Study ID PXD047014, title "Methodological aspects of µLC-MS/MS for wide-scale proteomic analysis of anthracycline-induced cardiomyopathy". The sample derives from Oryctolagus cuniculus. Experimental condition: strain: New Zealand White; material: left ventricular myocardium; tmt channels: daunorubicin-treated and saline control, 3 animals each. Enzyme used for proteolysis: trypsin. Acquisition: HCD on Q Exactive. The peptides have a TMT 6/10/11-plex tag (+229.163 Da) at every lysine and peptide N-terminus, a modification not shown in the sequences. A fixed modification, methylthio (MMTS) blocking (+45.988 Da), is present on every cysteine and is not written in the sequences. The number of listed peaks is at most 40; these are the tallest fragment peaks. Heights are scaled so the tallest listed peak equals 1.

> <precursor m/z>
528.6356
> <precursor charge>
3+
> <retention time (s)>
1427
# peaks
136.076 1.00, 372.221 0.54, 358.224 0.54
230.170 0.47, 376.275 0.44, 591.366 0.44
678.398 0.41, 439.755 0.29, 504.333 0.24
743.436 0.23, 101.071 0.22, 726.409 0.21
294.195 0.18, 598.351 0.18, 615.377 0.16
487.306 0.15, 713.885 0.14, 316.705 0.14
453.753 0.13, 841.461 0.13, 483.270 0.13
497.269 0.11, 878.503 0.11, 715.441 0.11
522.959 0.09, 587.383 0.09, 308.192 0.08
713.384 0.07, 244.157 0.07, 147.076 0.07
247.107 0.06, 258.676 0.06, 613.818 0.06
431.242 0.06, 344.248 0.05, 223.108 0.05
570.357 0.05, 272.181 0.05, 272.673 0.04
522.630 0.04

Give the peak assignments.
101.071  immonium Q
136.076  immonium Y
230.170  whole tag
244.157  y2-17^2
272.673  b3^2
308.192  b4^2
372.221  b5^2
376.275  y1
453.753  b6^2
487.306  y2-17
497.269  b7^2
504.333  y2
522.630  parent-18^3
522.959  parent-17^3
587.383  a4
591.366  y3
598.351  b4-17
615.377  b4
678.398  y4
715.441  a5
726.409  b5-17
743.436  b5
841.461  y5

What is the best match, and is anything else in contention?
RGTAQYSSQK
Certainty: 99%